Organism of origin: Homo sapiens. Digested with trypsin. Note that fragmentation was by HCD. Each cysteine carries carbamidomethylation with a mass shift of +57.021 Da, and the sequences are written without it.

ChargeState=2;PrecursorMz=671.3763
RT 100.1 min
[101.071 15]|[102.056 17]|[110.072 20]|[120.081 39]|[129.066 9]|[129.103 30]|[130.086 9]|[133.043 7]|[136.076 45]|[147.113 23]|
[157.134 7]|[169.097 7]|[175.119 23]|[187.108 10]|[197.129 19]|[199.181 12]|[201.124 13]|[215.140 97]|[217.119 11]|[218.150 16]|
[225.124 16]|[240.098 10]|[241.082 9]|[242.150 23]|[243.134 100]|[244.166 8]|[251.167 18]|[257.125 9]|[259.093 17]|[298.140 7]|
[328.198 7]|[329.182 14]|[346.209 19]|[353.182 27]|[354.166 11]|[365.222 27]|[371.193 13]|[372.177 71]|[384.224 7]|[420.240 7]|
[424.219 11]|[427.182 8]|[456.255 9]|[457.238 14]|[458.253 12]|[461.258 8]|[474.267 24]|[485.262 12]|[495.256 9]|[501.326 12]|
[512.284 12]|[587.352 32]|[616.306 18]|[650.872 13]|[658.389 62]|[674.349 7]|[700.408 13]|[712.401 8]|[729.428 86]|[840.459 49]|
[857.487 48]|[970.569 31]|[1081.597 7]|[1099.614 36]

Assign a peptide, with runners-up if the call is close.
LQ[+0.9840]ELQAALQQAK
Confidence in the match: probable
Other possibilities: LQELQAALQQAK with an M+1 precursor (unlikely)
The 1 Da shift has two readings: isotope or deamidation.

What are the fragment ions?
imm Q = 101.071, imm E = 102.056, y1-H2O = 129.103, y1-NH3 = 130.086, y1 = 147.113, y2-NH3 = 201.124, a2 = 215.140, y2 = 218.150, b2-H2O = 225.124, Q[+0.9840]E-H2O internal = 241.082, LQ internal = 242.150, b2 = 243.134, QQ internal = 257.125, Q[+0.9840]E internal = 259.093, y3-H2O = 328.198, y3-NH3 = 329.182, y3 = 346.209, ELQ-H2O internal = 353.182, b3-H2O = 354.166, ELQ internal = 371.193, b3 = 372.177, LQAA internal = 384.224, y4-H2O = 456.255, y4-NH3 = 457.238, y4 = 474.267, b4 = 485.262, y5 = 587.352, y6 = 658.389, y7-NH3 = 712.401, y7 = 729.428, y8-NH3 = 840.459, y8 = 857.487, y9 = 970.569, y10-H2O = 1081.597, y10 = 1099.614

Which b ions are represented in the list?
b2, b3 and b4.

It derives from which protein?
Keratin, type II cytoskeletal 3 (KRT3, P12035), residues 464 to 475.